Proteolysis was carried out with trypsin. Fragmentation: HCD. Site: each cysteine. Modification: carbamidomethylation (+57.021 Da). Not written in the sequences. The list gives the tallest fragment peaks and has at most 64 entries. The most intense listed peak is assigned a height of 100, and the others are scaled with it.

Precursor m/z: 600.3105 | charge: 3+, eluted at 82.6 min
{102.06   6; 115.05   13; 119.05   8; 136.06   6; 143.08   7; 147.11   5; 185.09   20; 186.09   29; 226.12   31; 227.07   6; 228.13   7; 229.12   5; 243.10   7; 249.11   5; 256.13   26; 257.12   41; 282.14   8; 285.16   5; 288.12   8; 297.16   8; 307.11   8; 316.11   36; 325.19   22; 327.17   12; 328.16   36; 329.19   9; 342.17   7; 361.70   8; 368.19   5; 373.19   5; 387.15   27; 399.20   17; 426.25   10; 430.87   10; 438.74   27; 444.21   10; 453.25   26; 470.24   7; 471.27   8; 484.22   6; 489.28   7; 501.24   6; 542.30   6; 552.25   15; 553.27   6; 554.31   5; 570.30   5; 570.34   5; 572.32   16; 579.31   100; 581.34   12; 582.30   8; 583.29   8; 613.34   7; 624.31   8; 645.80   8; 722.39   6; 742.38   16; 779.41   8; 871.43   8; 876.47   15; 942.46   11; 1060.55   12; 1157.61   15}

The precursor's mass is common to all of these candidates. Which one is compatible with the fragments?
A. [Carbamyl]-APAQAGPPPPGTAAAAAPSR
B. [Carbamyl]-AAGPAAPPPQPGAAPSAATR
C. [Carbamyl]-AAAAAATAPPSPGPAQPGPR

Selected: C, [Carbamyl]-AAAAAATAPPSPGPAQPGPR. Matches among the b and y ions: 3 for A, 2 for B and 17 for C.

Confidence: firm, 99%
Interpreted peaks:
| m/z | ion |
|---|---|
| 579.31 | y12²⁺ |
| 257.12 | b3 |
| 328.16 | b4 |
| 226.12 | internal QP |
| 186.09 | b2 |
| 438.74 | y9²⁺ |
| 185.09 | internal PS |
| 399.20 | b5 |
| 1157.61 | y12 |
| 876.47 | y9 |
| 115.05 | b1 |
| 1060.55 | y11 |
| 426.25 | y4 |
| 329.19 | y3 |
| 361.70 | y7²⁺ |
| 779.41 | y8 |
| 624.31 | b8-H2O |
| 282.14 | internal PPS |
| 297.16 | internal PAQ |
| 143.08 | internal AA |
| 470.24 | b6 |
| 553.27 | b7-H2O |
| 722.39 | y7 |
| 570.30 | y12-H2O²⁺ |
| 285.16 | internal AAAA |
| 554.31 | y5 |